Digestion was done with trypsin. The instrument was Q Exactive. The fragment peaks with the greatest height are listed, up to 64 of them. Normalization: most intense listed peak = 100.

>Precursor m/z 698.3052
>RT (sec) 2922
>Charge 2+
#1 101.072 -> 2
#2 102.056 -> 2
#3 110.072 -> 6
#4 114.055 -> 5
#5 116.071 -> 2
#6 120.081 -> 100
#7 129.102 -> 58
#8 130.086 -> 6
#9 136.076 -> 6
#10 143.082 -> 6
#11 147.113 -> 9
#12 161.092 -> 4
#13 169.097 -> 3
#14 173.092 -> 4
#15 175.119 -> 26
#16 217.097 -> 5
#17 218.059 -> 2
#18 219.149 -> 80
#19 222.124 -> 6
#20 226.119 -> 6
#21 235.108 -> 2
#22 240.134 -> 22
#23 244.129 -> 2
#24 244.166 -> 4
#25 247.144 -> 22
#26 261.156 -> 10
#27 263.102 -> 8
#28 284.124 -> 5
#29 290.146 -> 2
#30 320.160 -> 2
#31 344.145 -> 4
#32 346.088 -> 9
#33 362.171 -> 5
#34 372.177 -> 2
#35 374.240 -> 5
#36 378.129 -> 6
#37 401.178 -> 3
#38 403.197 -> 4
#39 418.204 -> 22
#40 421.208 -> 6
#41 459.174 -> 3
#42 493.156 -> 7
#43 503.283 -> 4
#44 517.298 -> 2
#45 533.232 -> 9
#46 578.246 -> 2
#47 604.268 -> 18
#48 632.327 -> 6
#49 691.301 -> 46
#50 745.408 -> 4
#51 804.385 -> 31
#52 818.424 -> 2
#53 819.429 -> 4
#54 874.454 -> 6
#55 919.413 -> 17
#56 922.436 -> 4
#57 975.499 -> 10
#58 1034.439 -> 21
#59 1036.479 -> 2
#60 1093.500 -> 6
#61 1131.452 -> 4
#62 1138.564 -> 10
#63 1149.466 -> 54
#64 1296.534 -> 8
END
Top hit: VFDDDLSADQDR, 0.99
Explained intensity: 67%
Order not fixed by the main ion series: none
Peak identities: immonium Q (101.072), immonium F (120.081), y1 (175.119), a2 (219.149), internal FD-28 (235.108), b2 (247.144), internal FD (263.102), y2 (290.146), internal DDL (344.145), internal DDD (346.088), b3 (362.171), internal FDD (378.129), y3-17 (401.178), y3 (418.204), internal DDDL (459.174), internal FDDD (493.156), y4 (533.232), y5 (604.268), y6 (691.301), y7 (804.385), y8 (919.413), y9 (1034.439), y10-18 (1131.452), y10 (1149.466), y11 (1296.534)